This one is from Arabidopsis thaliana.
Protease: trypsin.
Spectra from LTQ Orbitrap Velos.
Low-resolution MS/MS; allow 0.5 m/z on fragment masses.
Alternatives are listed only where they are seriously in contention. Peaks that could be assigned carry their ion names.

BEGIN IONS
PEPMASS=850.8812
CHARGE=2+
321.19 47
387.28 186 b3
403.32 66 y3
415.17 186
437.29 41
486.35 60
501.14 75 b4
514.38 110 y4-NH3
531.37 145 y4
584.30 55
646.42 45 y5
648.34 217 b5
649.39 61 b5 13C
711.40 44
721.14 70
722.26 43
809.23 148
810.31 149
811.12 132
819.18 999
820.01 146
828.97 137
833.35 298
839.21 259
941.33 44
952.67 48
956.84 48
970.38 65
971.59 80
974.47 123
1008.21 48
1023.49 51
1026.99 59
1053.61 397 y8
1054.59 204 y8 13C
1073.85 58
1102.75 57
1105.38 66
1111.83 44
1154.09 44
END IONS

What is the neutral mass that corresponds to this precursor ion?
It is 1699.748 Da, since (m/z − 1.00728) × 2 gives that value.

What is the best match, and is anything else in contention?
[-17.0265]-QM[+15.9949]QNFPFYDKPMR, 99%

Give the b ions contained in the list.
b3, b4 and b5.

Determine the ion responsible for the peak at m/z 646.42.
The peak at m/z 646.42 is the ion y5, which here means the last 5 residues (DKPMR), charge 1+.

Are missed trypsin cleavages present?
There are none.

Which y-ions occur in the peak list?
y3, y4, y5 and y8.